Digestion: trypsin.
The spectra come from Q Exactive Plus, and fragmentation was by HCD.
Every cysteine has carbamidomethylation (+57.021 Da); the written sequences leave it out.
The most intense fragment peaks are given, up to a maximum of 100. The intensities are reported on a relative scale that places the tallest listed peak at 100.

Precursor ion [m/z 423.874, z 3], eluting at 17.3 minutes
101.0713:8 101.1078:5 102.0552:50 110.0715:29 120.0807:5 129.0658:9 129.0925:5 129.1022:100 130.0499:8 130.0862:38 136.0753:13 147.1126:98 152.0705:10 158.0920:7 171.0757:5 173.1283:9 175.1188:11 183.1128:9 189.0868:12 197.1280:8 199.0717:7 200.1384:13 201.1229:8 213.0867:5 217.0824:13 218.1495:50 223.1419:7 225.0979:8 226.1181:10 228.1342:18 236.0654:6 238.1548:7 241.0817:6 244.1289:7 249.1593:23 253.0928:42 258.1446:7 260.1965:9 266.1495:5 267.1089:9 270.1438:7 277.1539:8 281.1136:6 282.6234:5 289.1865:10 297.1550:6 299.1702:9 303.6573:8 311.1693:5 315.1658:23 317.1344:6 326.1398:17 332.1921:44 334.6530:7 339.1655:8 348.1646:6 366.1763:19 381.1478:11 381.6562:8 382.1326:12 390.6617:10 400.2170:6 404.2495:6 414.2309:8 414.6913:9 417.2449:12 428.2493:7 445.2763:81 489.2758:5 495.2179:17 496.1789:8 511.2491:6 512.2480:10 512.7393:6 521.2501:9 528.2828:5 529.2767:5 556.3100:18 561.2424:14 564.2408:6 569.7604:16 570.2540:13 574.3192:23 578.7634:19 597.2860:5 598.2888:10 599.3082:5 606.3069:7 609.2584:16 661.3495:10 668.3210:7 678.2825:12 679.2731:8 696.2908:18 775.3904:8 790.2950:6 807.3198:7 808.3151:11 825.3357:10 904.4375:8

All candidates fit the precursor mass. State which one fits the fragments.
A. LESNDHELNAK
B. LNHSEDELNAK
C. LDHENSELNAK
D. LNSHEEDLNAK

Select C (LDHENSELNAK).

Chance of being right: 0.99
Fragment ions: 101.1078 is imm K, 102.0552 is imm E, 110.0715 is imm H, 129.1022 is y(1)-H2O+, 130.0862 is y(1)-NH3+, 147.1126 is y(1)+, 189.0868 is int. SE-CO, 199.0717 is int. SE-H2O, 200.1384 is y(2)-H2O+, 201.1229 is a(2)+, 217.0824 is int. SE, 218.1495 is y(2)+, 223.1419 is y(4)++, 225.0979 is int. DH-CO, 228.1342 is int. LN, 253.0928 is int. DH, 267.1089 is int. HE, 299.1702 is int. LNA, 315.1658 is y(3)-NH3+, 332.1921 is y(3)+, 348.1646 is b(3)-H2O+, 366.1763 is b(3)+, 381.1478 is int. HEN, 382.1326 is int. DHE, 428.2493 is y(4)-NH3+, 445.2763 is y(4)+, 495.2179 is b(4)+, 496.1789 is int. DHEN, 512.2480 is y(9)-H2O++, 512.7393 is y(9)-NH3++, 521.2501 is y(9)++, 556.3100 is y(5)-H2O+, 569.7604 is y(10)-H2O++, 570.2540 is y(10)-NH3++, 574.3192 is y(5)+, 578.7634 is y(10)++, 609.2584 is b(5)+, 661.3495 is y(6)+, 678.2825 is b(6)-H2O+, 679.2731 is b(6)-NH3+, 696.2908 is b(6)+, 775.3904 is y(7)+, 807.3198 is b(7)-H2O+, 808.3151 is b(7)-NH3+, 825.3357 is b(7)+, 904.4375 is y(8)+